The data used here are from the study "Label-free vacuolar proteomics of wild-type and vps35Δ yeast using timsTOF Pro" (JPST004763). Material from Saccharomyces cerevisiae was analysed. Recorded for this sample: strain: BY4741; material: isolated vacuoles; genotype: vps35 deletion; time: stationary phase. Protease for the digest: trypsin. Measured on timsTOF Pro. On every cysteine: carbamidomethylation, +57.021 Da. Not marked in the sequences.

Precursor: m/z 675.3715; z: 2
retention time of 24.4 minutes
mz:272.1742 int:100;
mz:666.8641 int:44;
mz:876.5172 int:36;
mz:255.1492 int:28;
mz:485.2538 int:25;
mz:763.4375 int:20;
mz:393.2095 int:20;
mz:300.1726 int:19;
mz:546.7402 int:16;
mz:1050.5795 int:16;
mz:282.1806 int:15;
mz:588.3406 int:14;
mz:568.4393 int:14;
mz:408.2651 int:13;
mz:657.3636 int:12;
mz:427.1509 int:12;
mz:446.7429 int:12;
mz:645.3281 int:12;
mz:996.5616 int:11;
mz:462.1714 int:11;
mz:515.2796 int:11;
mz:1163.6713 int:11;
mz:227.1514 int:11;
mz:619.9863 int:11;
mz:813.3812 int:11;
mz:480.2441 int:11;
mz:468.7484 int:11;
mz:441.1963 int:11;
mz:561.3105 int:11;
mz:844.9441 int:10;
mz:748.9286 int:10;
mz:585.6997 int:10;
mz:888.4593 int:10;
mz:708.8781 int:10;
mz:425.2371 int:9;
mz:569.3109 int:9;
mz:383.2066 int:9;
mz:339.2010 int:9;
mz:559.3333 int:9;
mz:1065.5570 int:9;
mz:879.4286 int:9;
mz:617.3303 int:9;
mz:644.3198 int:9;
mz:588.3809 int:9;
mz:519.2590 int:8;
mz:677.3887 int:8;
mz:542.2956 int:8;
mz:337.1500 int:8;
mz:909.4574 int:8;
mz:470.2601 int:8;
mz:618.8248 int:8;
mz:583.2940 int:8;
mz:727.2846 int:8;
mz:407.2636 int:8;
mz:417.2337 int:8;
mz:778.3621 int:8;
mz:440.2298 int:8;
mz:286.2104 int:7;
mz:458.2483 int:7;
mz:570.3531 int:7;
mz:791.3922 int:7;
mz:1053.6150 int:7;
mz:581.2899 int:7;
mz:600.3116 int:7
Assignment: WLSSLNELFIK - probable
Mods: none; Error: -7.9 ppm; Intensity explained: 33%; Backbone bonds with an ion: 5 of 10; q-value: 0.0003; Protein: Mitochondrial Rho GTPase 1 (GEM1, P39722); Protein positions: 594-604
Ions assigned: 272.1742 (a2), 300.1726 (b2), 407.2636 (y3), 470.2601 (LNEL internal), 569.3109 (b5-18), 666.8641 (prec-17^2), 763.4375 (y6), 813.3812 (b7-17), 876.5172 (y7), 1050.5795 (y9), 1163.6713 (y10)